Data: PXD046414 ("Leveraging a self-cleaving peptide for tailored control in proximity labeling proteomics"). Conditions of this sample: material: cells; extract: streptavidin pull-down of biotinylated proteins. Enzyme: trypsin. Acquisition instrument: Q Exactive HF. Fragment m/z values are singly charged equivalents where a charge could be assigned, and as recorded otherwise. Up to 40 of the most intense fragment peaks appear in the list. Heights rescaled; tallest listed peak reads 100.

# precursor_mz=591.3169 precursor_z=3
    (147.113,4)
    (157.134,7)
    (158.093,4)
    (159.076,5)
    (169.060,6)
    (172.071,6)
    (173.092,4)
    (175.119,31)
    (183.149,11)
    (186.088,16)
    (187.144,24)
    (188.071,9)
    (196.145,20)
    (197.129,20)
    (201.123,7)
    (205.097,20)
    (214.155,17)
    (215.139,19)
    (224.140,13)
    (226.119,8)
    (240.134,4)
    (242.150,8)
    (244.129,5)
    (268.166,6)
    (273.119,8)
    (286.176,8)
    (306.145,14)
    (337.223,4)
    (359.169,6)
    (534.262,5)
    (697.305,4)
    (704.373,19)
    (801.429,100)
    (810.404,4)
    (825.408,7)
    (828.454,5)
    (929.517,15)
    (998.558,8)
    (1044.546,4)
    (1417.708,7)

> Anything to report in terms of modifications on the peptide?
No modifications to list.

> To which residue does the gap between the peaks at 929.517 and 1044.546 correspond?
It works out to 115.029, which fits aspartate (D) (residue mass 115.027).

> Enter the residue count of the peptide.
16 residues long.

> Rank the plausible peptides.
1. QLLTGNTDKPIGMIDR (prob. 99%)

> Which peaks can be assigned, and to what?
175.12 y1, 534.26 y4, 704.37 y6, 801.43 y7, 929.52 y8, 1044.55 y9, 1417.71 y13, 242.15 b2, 158.09 y1-NH3, 273.12 y2-NH3, 224.14 b2-H2O, 337.22 b3-H2O, 825.41 b8-H2O, 214.16 a2, 159.08 internal TG, 172.07 internal GN, 187.14 internal LT-CO, 197.13 internal LT-H2O, 215.14 internal LT, 244.13 internal DK, 268.17 internal PIG